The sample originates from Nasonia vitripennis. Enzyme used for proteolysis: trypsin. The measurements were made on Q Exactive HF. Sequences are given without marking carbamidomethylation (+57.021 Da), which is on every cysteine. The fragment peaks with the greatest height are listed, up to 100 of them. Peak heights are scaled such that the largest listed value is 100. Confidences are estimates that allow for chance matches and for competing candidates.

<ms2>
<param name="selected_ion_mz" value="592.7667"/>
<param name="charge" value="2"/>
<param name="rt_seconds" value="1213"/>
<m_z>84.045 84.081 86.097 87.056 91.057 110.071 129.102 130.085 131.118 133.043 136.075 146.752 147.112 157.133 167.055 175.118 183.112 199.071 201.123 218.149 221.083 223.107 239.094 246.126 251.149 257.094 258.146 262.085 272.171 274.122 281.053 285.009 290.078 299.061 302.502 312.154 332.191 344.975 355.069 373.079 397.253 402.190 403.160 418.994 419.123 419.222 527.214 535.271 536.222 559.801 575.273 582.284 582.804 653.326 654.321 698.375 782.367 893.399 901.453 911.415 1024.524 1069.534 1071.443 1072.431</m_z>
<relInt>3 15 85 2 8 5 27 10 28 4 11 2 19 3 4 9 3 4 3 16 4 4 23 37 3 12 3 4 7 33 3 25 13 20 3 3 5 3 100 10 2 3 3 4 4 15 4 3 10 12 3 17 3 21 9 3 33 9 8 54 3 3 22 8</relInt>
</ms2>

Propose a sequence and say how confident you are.
ICEEAYSNAK
P(correct): 99%

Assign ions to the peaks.
147.112: y1 | 218.149: y2 | 332.191: y3 | 419.222: y4 | 582.284: y5 | 653.326: y6 | 782.367: y7 | 911.415: y8 | 1071.443: y9 | 536.222: y9++ | 274.122: b2 | 403.160: b3 | 129.102: y1-H2O | 130.085: y1-NH3 | 201.123: y2-NH3 | 893.399: y8-H2O | 527.214: y9-H2O++ | 246.126: a2 | 262.085: internal CE-CO | 290.078: internal CE | 419.123: internal CEE | 84.045: imm(E-H2O) | 84.081: imm(K-NH3) | 86.097: imm(L/I) | 87.056: imm(N) | 133.043: imm(C(cam)) | 136.075: imm(Y)

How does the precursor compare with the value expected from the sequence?
The m/z should be 592.7662 in theory, so the error is +0.8 ppm.

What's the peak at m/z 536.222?
The identity of the m/z 536.222 peak is y9++: the last 9 residues (CEEAYSNAK), charge 2+.

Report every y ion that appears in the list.
y1, y2, y3, y4, y5, y6, y7, y8 and y9.

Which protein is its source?
2-oxoglutarate dehydrogenase complex component E1 (A0A7M7QH31), residues 593 to 602 (other genes whose proteins hold it: 6).